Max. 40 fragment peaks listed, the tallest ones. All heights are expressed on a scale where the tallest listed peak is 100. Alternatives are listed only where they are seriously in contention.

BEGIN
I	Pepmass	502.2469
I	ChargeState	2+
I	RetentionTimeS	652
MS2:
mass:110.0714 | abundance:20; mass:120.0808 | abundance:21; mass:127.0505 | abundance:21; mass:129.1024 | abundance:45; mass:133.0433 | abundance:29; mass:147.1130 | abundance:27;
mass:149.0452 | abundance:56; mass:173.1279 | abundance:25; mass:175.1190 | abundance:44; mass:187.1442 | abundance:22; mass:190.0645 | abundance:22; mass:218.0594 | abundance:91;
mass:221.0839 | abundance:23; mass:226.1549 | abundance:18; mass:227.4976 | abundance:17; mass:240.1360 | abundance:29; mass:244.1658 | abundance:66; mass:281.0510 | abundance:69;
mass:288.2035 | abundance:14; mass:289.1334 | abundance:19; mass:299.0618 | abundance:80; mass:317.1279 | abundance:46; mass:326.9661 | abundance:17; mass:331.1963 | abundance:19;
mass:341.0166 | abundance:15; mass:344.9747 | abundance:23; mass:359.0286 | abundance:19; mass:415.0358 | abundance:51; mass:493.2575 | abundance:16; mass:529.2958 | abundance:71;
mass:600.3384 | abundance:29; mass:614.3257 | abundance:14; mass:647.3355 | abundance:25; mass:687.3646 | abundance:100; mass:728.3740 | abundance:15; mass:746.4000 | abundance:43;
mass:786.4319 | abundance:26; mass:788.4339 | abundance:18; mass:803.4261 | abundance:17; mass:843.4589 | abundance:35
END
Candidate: C(cam)GVSAPTSPK
Conf.: 99%
Next best: n/a
Molecular formula: C41H70N12O15S | Error: -1.2 ppm | Intensity explained: 47% | Backbone bonds with an ion: 8 of 9 | Order not fixed by the main ion series: P6-T7
Interpreted peaks: y1 147.1130; y2 244.1658; y3 331.1963; y5 529.2958; y6 600.3384; y7 687.3646; y8 786.4319; y9 843.4589; b2 218.0594; b3 317.1279; y1-H2O 129.1024; y2-H2O 226.1549; a1 133.0433; a2 190.0645; a3 289.1334

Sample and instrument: Sample origin: Bos taurus. Experimental condition: strain: Holstein; material: rumen epithelium. The protein sample was treated with trypsin for digestion. Mass spectrometer Q Exactive HF, fragmentation HCD.